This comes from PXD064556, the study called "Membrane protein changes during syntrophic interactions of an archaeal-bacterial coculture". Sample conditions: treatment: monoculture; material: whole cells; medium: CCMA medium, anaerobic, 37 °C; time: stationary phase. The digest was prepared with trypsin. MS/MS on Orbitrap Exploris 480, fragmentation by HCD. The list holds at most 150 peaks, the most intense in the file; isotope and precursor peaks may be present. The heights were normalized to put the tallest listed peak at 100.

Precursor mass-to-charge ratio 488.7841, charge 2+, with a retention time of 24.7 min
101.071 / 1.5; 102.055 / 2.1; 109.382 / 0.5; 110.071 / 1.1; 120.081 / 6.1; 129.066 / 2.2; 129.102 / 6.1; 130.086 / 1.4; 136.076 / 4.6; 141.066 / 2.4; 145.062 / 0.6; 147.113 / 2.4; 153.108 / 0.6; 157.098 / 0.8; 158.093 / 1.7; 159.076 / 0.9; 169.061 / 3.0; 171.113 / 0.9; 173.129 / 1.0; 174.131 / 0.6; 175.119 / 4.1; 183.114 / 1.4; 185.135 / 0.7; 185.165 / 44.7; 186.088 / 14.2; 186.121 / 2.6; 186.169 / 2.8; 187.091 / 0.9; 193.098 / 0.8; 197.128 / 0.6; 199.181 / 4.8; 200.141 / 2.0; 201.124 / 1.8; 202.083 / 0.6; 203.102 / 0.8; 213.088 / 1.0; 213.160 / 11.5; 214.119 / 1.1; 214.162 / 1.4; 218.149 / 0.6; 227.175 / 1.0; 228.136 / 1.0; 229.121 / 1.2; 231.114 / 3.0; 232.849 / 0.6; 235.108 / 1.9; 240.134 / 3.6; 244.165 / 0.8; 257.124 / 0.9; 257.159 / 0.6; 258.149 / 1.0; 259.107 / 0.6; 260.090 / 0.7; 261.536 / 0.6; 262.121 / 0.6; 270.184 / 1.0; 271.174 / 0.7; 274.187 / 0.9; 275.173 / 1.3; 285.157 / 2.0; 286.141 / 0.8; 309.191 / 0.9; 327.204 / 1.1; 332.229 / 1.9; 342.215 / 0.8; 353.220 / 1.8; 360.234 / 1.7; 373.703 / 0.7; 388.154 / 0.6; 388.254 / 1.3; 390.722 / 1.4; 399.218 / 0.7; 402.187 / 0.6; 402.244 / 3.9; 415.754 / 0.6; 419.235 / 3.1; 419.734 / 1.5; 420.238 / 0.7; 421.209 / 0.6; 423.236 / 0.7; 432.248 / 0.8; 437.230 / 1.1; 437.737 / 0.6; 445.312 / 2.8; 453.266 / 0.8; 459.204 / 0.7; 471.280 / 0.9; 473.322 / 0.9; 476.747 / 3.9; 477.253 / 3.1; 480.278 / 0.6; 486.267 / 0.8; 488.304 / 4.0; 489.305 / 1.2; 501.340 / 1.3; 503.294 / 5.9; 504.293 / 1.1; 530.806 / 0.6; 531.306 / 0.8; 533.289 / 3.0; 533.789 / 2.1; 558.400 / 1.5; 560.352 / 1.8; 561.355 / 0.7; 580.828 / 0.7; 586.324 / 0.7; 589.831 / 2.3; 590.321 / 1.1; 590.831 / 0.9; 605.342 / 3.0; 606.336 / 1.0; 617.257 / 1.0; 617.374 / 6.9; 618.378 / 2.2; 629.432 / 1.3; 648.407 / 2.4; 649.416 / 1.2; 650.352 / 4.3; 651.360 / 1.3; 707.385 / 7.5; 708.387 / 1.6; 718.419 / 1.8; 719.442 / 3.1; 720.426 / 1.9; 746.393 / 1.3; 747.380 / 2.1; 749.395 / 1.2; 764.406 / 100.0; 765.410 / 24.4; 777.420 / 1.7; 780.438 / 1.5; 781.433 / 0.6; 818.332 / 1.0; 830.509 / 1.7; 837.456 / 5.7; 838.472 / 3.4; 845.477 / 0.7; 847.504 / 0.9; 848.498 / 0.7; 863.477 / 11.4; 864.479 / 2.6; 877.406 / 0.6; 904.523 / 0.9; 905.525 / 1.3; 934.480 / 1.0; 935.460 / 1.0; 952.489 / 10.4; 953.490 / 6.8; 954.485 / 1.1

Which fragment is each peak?
175.119 y1, 402.244 y4, 503.294 y5, 707.385 y7, 764.406 y8, 863.477 y9, 213.160 b2, 270.184 b3, 327.204 b4, 158.093 y1-NH3, 271.174 y2-NH3, 486.267 y5-NH3, 746.393 y8-H2O, 747.380 y8-NH3, 373.703 y8-H2O 2+, 423.236 y9-H2O 2+, 309.191 b4-H2O, 185.165 a2, 129.102 int. VG-CO, 141.066 int. TG-H2O, 157.098 int. VG, 159.076 int. TG, 171.113 int. GL, 214.119 int. VGG, 228.136 int. GGL, 262.121 int. GGF, 120.081 imm(F), 186.169 a2 isotope, 214.162 b2 isotope, 504.293 y5 isotope, 708.387 y7 isotope, 765.410 y8 isotope, 864.479 y9 isotope

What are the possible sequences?
LVGGFTGGLR
Confidence: 0.99

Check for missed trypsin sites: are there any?
Count: 0.

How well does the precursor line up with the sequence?
The computed m/z is 488.7824; the error is therefore +3.6 ppm.

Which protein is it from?
Ammonium transporter (HNP85_001500, A0A8T4CNN4, Methanococcus maripaludis), residues 376 to 385 (other genes whose proteins hold it: 6).

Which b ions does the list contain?
b2, b3 and b4.